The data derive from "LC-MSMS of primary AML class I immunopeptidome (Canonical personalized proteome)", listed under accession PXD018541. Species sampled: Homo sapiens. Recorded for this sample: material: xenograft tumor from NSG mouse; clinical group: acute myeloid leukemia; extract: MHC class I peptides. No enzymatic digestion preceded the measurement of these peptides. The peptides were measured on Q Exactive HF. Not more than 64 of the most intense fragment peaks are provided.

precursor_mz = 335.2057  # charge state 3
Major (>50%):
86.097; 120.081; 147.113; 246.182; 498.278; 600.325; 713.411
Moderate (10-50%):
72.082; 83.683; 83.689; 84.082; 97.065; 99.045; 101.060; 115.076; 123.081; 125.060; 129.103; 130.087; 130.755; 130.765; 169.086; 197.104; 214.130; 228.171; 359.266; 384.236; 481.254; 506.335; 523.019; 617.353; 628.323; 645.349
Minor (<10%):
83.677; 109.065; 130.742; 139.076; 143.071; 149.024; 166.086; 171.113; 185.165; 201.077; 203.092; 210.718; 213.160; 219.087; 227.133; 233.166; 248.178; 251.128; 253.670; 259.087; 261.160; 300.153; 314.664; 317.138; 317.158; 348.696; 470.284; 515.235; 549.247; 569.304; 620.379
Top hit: GRIGNFIVK, 99%
Modified residues: none
Matched intensity: 57%
Bond coverage: 6 of 8
Organism: Homo sapiens
Observed mass: 1002.595 Da
Order taken from the database: G1-R2, I3-G4
Interpreted peaks: y_2 at 246.182, immonium L/I at 86.097, immonium F at 120.081, y_1 at 147.113, b_5 at 498.278, b_6 at 645.349, a_6 at 617.353, y_3 at 359.266, y_1-18 at 129.103, y_1-17 at 130.087, immonium K-17 at 84.082, b_6-17 at 628.323, b_2-17 at 197.104, b_2 at 214.130, b_4 at 384.236, immonium V at 72.082, b_5-17 at 481.254, y_4 at 506.335, y_2-18 at 228.171, int(IV-28) at 185.165, int(FI) at 261.160, a_5 at 470.284, b_6-17(2+) at 314.664, int(FI-28) at 233.166, int(IG) at 171.113, y_4(2+) at 253.670, y_5 at 620.379, int(IV) at 213.160